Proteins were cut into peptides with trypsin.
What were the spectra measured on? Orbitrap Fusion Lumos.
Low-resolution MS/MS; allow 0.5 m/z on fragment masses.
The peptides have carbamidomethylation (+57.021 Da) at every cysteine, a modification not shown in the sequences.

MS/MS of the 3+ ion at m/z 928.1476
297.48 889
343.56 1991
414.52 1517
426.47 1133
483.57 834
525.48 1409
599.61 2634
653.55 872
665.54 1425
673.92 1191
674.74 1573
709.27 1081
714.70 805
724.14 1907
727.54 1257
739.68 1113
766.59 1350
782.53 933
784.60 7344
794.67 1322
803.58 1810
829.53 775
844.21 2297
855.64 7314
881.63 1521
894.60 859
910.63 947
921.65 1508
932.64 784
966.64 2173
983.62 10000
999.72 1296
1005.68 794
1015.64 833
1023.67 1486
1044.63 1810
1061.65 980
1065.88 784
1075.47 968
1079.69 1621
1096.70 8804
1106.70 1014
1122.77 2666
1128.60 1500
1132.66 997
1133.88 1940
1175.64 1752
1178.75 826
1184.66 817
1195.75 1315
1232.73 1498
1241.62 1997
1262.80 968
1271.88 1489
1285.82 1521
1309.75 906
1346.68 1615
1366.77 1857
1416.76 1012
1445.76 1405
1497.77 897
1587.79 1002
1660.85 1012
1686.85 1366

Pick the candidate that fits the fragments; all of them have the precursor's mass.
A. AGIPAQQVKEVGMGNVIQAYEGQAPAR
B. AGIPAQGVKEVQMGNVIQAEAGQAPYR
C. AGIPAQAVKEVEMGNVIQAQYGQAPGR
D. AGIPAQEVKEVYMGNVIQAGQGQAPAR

Option D: AGIPAQEVKEVYMGNVIQAGQGQAPAR. Match counts for b and y ions: 11 for A, 10 for B, 3 for C and 26 for D.

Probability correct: 99%
Peak annotations: y4 (414.52); y6 (599.61); y7 (727.54); y8 (784.60); y9 (855.64); y10 (983.62); y11 (1096.70); y12 (1195.75); y13 (1309.75); y14 (1366.77); y15 (1497.77); y16 (1660.85); b8 (766.59); b9 (894.60); b10 (1023.67); b11 (1122.77); b12 (1285.82); b13 (1416.76); b13++ (709.27); b15 (1587.79); b15++ (794.67); b16++ (844.21); y5-NH3 (525.48); y10-NH3 (966.64); y11-NH3 (1079.69); b10-H2O (1005.68)